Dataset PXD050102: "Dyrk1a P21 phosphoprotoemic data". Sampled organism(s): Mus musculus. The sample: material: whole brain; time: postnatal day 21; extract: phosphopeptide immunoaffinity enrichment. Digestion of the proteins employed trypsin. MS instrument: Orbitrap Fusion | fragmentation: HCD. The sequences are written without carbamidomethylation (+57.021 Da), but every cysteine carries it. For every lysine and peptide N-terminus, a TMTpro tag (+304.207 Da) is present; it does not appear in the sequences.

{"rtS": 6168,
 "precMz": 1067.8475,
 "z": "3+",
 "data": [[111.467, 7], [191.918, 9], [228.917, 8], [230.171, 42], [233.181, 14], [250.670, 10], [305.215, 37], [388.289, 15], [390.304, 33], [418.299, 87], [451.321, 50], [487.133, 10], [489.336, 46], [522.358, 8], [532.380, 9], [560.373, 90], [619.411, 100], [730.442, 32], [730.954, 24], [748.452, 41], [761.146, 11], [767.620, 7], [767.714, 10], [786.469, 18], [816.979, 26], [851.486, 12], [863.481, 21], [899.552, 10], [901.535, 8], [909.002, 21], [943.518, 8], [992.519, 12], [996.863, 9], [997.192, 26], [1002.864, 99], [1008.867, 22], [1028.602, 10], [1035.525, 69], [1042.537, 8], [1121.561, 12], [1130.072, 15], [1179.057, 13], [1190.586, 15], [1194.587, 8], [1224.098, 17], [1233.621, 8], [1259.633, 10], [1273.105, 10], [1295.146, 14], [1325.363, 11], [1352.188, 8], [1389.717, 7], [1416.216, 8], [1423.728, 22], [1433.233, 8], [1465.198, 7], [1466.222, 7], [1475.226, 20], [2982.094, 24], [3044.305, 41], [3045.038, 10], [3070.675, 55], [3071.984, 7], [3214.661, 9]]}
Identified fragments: 451.321 -> y1, 522.358 -> y2, 619.411 -> y3, 748.452 -> y4, 863.481 -> y5, 992.519 -> y6, 1121.561 -> y7, 418.299 -> b1, 489.336 -> b2, 560.373 -> b3, 786.469 -> b5, 899.552 -> b6, 730.442 -> y4-H2O, 1190.586 -> y8-H3PO4, 390.304 -> a1, 532.380 -> a3, 305.215 -> tag ion
Peptide call: IAAPELQKGDS[+79.9663]DS[+79.9663]EEDEPAK - firm
Mods: phosphorylation on S11 and phosphorylation on S13
Chemical formula: C112[13C]21H218N26[15N]6O53P2
Calculated mass: 3200.5349 Da
Intensity explained: 43%
Bonds covered: 12 of 19
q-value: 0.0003
From protein: Papillary Renal Cell carcinoma (Translocation-associated) (Prcc, Q9EQC8)
Measured neutral mass: 3200.521 Da
Order taken from the database: P4-E5, Q7-S13